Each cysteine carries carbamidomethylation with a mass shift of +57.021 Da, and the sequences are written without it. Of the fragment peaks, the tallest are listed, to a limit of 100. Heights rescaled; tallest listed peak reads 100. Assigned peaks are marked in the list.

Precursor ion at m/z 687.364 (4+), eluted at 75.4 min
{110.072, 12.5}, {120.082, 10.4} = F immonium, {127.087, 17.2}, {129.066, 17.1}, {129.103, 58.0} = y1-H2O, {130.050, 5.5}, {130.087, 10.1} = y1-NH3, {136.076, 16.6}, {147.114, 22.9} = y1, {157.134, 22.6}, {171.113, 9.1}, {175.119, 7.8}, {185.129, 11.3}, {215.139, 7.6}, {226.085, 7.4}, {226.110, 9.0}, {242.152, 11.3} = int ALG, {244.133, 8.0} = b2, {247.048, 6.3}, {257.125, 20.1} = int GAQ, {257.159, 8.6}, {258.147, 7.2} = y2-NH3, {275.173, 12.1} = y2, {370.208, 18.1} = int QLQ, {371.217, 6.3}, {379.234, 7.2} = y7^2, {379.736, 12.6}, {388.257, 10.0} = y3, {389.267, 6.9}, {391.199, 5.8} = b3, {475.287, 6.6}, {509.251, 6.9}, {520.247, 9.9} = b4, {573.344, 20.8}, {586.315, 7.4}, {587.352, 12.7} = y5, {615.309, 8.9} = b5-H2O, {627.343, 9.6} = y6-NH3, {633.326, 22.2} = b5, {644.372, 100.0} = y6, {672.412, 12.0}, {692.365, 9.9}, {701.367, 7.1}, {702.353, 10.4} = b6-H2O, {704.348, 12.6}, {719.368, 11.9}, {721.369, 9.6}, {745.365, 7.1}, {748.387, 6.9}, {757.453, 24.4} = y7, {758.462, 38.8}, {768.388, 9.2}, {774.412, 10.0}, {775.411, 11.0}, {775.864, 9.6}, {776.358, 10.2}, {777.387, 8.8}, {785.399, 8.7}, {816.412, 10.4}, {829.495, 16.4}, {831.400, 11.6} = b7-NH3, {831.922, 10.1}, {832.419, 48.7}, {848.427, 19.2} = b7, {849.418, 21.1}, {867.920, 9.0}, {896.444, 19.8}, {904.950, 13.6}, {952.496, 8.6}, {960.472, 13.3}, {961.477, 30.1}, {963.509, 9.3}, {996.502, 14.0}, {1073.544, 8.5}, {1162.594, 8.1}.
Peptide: KDFEISQLQSKIEDEQALGAQLQK
Confidence: 90%
Calculated mass: 2745.4185 Da
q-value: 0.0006
Stretches of unproven order: K1-D2, S6-Q7, L8-A17, A20-Q21

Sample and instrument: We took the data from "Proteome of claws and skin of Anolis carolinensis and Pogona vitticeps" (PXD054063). The study covers Anolis carolinensis and Pogona vitticeps. Recorded for this sample: material: back skin. The peptides come from proteins digested with trypsin. Instrument: Orbitrap Exploris 480 (fragmentation by HCD).